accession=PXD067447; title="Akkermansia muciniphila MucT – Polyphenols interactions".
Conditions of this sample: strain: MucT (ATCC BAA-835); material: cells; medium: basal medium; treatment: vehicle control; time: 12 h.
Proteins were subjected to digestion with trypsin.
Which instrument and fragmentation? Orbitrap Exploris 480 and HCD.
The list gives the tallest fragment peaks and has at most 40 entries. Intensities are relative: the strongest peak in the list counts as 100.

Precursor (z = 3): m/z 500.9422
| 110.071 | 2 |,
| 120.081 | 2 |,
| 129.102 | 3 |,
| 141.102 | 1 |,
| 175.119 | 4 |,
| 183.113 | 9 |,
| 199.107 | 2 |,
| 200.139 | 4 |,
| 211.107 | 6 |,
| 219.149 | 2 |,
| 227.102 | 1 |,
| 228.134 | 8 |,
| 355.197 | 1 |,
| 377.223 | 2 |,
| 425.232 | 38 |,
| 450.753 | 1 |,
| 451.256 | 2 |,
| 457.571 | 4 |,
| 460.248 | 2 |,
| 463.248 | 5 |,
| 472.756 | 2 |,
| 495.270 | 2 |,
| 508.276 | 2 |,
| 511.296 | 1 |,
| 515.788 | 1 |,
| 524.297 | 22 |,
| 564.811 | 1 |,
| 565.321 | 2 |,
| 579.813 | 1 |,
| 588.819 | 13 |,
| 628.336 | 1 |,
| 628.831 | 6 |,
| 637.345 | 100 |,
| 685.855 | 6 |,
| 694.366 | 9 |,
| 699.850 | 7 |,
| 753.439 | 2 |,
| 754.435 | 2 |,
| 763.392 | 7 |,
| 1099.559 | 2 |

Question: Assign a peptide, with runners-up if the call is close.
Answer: LNPEKRPGCFLAR
Confidence: high, 99%
Runners-up: none

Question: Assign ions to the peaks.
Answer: 637.345: y11++, 425.232: y11+++, 524.297: y9++, 588.819: y10++, 694.366: y12++, 228.134: b2, 763.392: y7, 211.107: b2-NH3, 628.831: y11-NH3++, 685.855: y12-NH3++, 463.248: y12+++, 175.119: y1, 200.139: a2, 120.081: imm. F, 199.107: PE-CO internal, 460.248: y8++, 495.270: precursor-NH3+++, 227.102: PE internal, 515.788: y9-NH3++, 628.336: b11++, 511.296: PEKR internal, 355.197: PEK internal, 579.813: y10-H2O++